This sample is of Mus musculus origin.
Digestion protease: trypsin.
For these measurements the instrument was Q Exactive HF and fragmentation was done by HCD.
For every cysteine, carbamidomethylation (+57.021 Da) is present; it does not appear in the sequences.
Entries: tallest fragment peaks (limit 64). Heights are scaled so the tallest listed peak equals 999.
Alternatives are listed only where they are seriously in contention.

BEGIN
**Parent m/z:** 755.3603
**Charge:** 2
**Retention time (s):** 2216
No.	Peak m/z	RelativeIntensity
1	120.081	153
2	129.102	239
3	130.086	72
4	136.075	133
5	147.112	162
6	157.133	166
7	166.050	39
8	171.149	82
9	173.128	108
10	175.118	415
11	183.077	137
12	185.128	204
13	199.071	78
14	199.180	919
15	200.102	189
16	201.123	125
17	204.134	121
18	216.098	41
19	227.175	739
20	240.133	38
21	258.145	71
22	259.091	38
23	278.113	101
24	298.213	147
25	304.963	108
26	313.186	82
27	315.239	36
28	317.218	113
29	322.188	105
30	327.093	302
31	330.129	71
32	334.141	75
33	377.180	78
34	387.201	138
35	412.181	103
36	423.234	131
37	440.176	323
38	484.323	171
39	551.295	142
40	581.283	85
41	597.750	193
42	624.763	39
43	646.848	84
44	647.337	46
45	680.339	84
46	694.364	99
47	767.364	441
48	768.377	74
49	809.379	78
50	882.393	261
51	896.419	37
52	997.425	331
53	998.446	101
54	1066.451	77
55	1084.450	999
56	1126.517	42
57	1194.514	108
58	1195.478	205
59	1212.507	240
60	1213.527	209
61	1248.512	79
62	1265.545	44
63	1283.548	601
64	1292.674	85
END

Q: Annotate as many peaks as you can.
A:
175.118,y1 +R
322.188,y2 +F
423.234,y3 +T
551.295,y4 +Q
680.339,y5 +E
767.364,y6 +S
882.393,y7 +D
997.425,y8 +D
1084.450,y9 +S
1212.507,y10 +Q
1283.548,y11 +A
227.175,b2 +LL
298.213,b3 +A
1066.451,y9-H2O
1194.514,y10-H2O
1195.478,y10-NH3
597.750,y10-H2O++
1265.545,y11-H2O
199.180,a2
157.133,internal LA-CO
185.128,internal LA
200.102,internal AQ
216.098,internal QS
313.186,internal LAQ
377.180,internal QTF
120.081,F immonium

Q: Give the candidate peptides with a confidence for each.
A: LLAQSDDSEQTFR
Match probability: 0.99